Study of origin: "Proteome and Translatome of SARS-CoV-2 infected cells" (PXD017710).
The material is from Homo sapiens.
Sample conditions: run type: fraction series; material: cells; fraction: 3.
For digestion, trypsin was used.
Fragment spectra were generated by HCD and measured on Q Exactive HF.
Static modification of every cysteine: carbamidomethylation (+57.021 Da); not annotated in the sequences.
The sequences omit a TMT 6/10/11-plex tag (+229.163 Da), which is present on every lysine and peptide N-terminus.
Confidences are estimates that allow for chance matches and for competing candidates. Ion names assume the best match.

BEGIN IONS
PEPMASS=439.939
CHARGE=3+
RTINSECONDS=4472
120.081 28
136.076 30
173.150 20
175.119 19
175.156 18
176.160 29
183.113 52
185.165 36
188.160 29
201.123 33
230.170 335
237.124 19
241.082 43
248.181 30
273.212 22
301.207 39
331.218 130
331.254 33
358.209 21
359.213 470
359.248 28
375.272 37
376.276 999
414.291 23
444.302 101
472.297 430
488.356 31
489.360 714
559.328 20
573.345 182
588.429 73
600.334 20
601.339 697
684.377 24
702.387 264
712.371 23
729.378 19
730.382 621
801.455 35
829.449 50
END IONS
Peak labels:
230.17,cleaved tag
331.22,a1
359.21,b1
359.25,y1-NH3
376.28,y1
444.30,a2
472.30,b2
489.36,y2
573.35,a3
588.43,y3
601.34,b3
702.39,a4
712.37,b4-H2O
730.38,b4
801.46,a5
829.45,b5
Ranked matches: {"ELEEVLK": "tentative, 50%", "ELEEVIK": "tentative, 50%"}
I/L variants: identical fragment masses.